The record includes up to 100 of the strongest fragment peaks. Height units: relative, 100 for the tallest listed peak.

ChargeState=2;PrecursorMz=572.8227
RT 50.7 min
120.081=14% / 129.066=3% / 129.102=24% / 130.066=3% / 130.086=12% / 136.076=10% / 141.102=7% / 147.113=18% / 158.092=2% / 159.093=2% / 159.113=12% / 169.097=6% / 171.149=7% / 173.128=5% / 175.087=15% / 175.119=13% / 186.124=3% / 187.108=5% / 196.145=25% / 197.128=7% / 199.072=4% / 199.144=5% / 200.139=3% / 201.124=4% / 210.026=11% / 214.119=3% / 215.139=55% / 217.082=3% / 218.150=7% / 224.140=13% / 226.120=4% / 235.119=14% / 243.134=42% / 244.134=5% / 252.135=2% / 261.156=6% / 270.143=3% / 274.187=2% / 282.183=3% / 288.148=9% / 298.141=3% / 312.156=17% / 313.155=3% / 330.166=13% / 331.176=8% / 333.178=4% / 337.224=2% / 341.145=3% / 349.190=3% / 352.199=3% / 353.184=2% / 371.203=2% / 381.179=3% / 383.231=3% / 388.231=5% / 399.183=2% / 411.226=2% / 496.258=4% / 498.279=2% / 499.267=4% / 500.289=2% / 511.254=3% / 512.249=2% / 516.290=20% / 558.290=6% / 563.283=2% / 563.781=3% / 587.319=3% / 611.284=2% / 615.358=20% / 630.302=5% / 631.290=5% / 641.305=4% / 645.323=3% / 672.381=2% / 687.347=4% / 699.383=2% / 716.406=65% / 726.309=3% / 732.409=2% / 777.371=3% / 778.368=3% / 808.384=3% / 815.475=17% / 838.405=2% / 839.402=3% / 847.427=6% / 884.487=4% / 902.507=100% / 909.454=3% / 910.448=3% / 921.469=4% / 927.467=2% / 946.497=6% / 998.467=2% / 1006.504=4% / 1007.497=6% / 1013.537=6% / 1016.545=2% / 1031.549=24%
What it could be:
- IESVTVQNVR [99%]
Molecular formula: C48H85N15O17 | Calculated monoisotopic mass: 1143.6248 Da | Precursor error: +5.3 ppm | Protein's organism: Bombyx mori | Measured neutral mass: 1143.631 Da | Order not shown by the fragments: none
Explained peaks: y1 (175.119), y2 (274.187), y3 (388.231), y4 (516.290), y5 (615.358), y6 (716.406), y7 (815.475), y8 (902.507), y9 (1031.549), b2 (243.134), b3 (330.166), y1-17 (158.092), y3-17 (371.203), y4-18 (498.279), y4-17 (499.267), y6-17 (699.383), y8-18 (884.487), y9-18 (1013.537), b3-18 (312.156), b4-18 (411.226), a2 (215.139), int. SV-28 (159.113), int. SV-18 (169.097), int. VT-28 (173.128), int. NV-28 (186.124), int. SV (187.108), int. ES-18 (199.072), int. VT (201.124), int. NV (214.119), int. ES (217.082)

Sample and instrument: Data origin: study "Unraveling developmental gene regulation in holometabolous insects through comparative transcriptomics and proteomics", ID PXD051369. Organism of origin: Bombyx mori. Recorded for this sample: material: whole animal; time: egg, freshly laid (white); stage: egg. The digestion used trypsin. Fragmentation by HCD; spectra measured on Orbitrap Exploris 480.